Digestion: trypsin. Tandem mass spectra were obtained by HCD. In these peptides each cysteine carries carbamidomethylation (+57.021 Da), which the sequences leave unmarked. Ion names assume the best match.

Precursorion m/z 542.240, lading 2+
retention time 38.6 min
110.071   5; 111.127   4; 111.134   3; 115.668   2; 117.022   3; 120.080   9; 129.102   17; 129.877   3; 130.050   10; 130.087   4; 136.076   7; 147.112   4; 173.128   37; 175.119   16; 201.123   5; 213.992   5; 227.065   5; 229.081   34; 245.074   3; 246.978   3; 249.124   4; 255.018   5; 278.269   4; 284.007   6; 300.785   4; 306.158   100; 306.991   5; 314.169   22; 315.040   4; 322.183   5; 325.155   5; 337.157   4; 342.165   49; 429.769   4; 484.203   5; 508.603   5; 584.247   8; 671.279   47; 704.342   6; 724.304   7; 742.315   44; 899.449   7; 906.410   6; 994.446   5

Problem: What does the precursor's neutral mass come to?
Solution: Using (m/z − 1.00728) × 2, the mass is 1082.465 Da.

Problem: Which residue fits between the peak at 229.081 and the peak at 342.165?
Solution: The gap equals 113.084 and corresponds to leucine or isoleucine (L/I), which has a residue mass of 113.084.

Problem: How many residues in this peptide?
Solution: The peptide is 9 residues long.

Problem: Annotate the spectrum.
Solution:
mz,ion
175.119,y1 +R
306.158,y2 +M
584.247,y4 +YD
671.279,y5 +S
742.315,y6 +A
229.081,b2 +(ac)-GE
342.165,b3 +L
724.304,y6-H2O
314.169,a3
136.076,immonium Y

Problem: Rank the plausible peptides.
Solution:
- (ac)-GELASYDMR, probability 0.99

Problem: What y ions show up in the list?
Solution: y1, y2, y4, y5 and y6.

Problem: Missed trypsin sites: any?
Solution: Count: 0.